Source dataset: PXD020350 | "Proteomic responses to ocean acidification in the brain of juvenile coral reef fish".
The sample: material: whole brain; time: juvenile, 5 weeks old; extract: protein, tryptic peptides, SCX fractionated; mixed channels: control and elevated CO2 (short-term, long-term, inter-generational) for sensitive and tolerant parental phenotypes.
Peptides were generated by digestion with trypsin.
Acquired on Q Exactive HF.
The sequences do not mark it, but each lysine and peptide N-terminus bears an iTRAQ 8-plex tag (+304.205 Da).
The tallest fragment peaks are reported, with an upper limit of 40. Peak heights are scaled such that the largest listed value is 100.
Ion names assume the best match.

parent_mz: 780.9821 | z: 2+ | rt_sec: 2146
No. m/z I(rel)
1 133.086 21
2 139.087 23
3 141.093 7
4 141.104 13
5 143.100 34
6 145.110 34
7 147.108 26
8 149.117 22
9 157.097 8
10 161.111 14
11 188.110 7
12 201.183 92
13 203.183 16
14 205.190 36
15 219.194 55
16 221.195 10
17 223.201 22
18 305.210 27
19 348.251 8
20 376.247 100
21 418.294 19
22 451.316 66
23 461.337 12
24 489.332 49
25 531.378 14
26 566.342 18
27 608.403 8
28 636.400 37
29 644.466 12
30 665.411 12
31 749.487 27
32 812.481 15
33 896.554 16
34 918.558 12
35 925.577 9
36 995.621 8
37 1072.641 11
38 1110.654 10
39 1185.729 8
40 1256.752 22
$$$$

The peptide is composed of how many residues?
8 residues in total.

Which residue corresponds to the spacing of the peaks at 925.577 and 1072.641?
Difference 147.064, in line with phenylalanine (F) (residue mass 147.068).

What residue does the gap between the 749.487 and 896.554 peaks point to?
The separation is 147.067, consistent with phenylalanine (F) at residue mass 147.068.

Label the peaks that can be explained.
451.316 y1 +K
566.342 y2 +D
665.411 y3 +V
812.481 y4 +F
925.577 y5 +L
1072.641 y6 +F
1185.729 y7 +I
376.247 b1 +A
489.332 b2 +I
636.400 b3 +F
749.487 b4 +L
896.554 b5 +F
995.621 b6 +V
1110.654 b7 +D
348.251 a1
461.337 a2
608.403 a3
305.210 cleaved tag

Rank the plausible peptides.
{"AIFLFVDK": 0.99}

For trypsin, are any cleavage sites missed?
It has none.